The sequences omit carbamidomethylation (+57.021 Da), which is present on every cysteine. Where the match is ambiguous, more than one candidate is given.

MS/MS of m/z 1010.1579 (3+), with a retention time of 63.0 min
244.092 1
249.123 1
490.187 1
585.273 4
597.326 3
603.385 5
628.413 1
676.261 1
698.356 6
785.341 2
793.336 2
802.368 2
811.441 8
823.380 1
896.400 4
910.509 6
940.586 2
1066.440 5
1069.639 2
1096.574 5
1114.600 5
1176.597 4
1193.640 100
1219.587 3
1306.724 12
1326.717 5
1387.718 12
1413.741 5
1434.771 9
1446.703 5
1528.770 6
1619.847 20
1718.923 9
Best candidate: N[Deamidated]GAYTGEVSADMLVNAQIPWVILGHSER (prob. 0.85); or something unlisted (prob. 0.15)
Calculated mass: 3027.4760 Da
Precursor mass error: -8.0 ppm
Share of listed intensity explained: 75%
Bond coverage: 13 of 27
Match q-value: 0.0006
From protein: Plastid triose phosphate isomerase (A6XGS7)
Location: 105-132
Observed mass: 3027.452 Da
Order not shown by the fragments: N1-A3, Y4-V8, S9-D11, M12-L13, N15-A16, G24-R28
Fragment assignments:
mz,ion
585.273,y5
698.356,y6
811.441,y7
910.509,y8
1096.574,y9
1193.640,y10
597.326,y10(2+)
1306.724,y11
1434.771,y12
1619.847,y14
1718.923,y15
244.092,b3
793.336,b8
1066.440,b11
490.187,b5-H2O
676.261,b7-H2O

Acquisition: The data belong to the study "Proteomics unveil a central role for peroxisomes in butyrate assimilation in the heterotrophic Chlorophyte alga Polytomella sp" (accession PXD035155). Sample origin: Polytomella sp. SAG 198.80. The sample was digested using trypsin. Recorded on Q Exactive HF.